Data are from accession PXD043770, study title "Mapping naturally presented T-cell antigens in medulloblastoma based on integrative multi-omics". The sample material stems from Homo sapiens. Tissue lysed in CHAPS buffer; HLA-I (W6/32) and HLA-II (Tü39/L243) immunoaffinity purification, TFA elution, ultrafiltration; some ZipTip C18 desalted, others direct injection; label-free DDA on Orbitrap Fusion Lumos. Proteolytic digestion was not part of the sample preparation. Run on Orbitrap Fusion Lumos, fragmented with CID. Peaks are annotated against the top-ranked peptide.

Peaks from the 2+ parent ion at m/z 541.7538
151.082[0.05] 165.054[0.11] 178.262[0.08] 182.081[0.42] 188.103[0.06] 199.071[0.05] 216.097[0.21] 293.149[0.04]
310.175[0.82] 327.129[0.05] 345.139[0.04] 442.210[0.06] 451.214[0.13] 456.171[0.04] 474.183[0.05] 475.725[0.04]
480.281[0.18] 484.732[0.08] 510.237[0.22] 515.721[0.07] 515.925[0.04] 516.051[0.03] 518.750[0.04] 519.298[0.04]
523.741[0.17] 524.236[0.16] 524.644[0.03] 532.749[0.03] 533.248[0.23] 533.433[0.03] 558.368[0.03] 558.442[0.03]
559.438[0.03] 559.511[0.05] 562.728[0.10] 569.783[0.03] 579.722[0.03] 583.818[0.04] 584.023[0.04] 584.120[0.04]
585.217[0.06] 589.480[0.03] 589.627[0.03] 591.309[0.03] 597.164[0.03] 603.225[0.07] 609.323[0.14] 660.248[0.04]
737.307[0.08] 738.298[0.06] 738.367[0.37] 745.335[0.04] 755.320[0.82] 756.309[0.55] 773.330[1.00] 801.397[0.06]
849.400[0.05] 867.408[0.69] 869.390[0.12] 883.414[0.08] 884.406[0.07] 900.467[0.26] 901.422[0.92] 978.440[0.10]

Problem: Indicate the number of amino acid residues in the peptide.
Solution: Residues: 9.

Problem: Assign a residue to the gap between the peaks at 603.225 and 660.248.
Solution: The peaks are 57.023 apart, matching glycine (G) with residue mass 57.021.

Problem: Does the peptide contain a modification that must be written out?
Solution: No reportable modification.

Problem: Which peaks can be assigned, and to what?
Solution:
ion	m/z
y1	182.08
y2	310.18
y4	480.28
y5	609.32
y6	738.37
y7	867.41
y8(2+)	484.73
b2	216.10
b3	345.14
b4	474.18
b5	603.23
b6	660.25
b7	773.33
b8	901.42
b8(2+)	451.21
y2-NH3	293.15
y5-H2O	591.31
y7-H2O	849.40
y8-H2O(2+)	475.73
b2-NH3	199.07
b3-H2O	327.13
b4-H2O	456.17
b5-H2O	585.22
b7-H2O	755.32
b7-NH3	756.31
b8-H2O	883.41
b8-NH3	884.41
b8-H2O(2+)	442.21
a2	188.10
a7	745.34
parent-H2O(2+)	532.75

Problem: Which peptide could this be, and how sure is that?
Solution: NTEEEGLKY, probability 0.99